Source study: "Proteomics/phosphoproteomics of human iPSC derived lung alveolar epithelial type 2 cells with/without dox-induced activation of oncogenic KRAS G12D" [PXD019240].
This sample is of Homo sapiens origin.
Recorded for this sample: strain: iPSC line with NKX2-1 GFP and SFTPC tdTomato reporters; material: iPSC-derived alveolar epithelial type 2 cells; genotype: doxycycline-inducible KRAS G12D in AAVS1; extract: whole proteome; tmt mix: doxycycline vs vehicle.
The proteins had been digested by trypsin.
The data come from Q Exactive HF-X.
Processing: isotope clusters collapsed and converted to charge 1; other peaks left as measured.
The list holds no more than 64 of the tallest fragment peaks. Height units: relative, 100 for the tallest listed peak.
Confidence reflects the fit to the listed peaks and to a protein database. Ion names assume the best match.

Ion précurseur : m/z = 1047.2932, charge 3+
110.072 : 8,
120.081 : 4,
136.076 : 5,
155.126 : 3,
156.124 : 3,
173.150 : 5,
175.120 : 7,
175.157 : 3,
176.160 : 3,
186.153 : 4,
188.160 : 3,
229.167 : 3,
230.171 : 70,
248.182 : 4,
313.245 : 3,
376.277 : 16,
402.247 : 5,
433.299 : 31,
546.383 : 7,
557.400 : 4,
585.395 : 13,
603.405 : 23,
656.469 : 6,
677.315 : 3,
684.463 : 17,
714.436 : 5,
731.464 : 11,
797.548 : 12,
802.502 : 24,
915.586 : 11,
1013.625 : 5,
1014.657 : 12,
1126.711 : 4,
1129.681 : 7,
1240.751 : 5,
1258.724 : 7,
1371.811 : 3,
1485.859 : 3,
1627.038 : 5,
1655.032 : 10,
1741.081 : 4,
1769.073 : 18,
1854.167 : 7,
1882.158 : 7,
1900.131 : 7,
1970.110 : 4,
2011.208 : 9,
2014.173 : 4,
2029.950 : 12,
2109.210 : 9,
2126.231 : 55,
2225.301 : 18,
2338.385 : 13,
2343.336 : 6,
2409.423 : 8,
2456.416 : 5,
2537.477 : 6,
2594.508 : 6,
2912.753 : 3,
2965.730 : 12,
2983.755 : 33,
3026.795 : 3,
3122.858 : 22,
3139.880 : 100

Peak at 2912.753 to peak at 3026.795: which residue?
They sit 114.042 apart, and that matches asparagine (N) (residue mass 114.043).

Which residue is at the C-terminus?
Lysine, symbol K.

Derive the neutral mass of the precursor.
That works out to 3138.858 Da: (m/z − 1.00728) × 3.

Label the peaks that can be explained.
3139.880 is prec, 230.171 is cleaved tag, 2126.231 is b15, 433.299 is y2, 802.502 is y6, 603.405 is y4, 1769.073 is b12, 2225.301 is b16, 684.463 is b4, 376.277 is y1, 585.395 is b3, 2338.385 is b17, 1014.657 is y8, 797.548 is b5, 915.586 is y7, 731.464 is y5, 1655.032 is b11, 2011.208 is b14, 2109.210 is b15-NH3, 2409.423 is b18, 1882.158 is b13, 546.383 is y3, 1129.681 is y9, 1854.167 is a13, 1258.724 is y10, 1900.131 is y14, 656.469 is a4, 2343.336 is y18, 2537.477 is b19, 2594.508 is b20, 1013.625 is b7, 714.436 is y5-NH3, 1627.038 is a11, 2456.416 is y19, 1240.751 is b9, 557.400 is a3, 2014.173 is y15, 1741.081 is a12, 1126.711 is b8, 2912.753 is y21, 1485.859 is y12, 1371.811 is y11, 3026.795 is y22

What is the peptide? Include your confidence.
LNK[TMT6plex]VISELNGK[TMT6plex]NIEDVIAQGIGK[TMT6plex]
Confidence in the match: secure
Could also be: none

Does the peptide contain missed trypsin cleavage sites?
Missed sites: 2, after K3 and K11.

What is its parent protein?
Large ribosomal subunit protein P2 (RPLP2, P05387), residues 39 to 61.